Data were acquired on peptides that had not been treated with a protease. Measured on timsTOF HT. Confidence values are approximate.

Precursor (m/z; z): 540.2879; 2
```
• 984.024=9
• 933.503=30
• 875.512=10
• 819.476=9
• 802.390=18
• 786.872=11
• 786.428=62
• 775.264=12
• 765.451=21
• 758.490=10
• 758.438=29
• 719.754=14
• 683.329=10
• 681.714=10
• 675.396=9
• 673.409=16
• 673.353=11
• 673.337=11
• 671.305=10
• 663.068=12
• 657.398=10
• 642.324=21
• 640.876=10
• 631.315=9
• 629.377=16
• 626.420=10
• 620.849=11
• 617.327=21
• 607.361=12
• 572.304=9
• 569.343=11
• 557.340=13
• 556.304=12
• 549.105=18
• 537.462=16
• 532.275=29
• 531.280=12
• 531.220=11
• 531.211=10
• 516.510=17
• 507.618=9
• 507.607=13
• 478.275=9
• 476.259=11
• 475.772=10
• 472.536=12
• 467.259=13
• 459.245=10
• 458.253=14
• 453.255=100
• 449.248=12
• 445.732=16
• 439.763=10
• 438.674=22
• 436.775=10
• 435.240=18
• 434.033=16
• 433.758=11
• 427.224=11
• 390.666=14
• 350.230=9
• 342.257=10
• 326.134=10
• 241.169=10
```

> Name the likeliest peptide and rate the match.
EMRKAGIFQ [confident]

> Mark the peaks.
786.428 (b7), 933.503 (b8), 758.438 (a7), 458.253 (b8-H2O++), 467.259 (b8++), 531.280 (parent-H2O++), 673.337 (b6), 475.772 (y8++), 819.476 (y7)

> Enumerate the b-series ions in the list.
b6, b7 and b8.

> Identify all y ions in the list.
y7 and y8.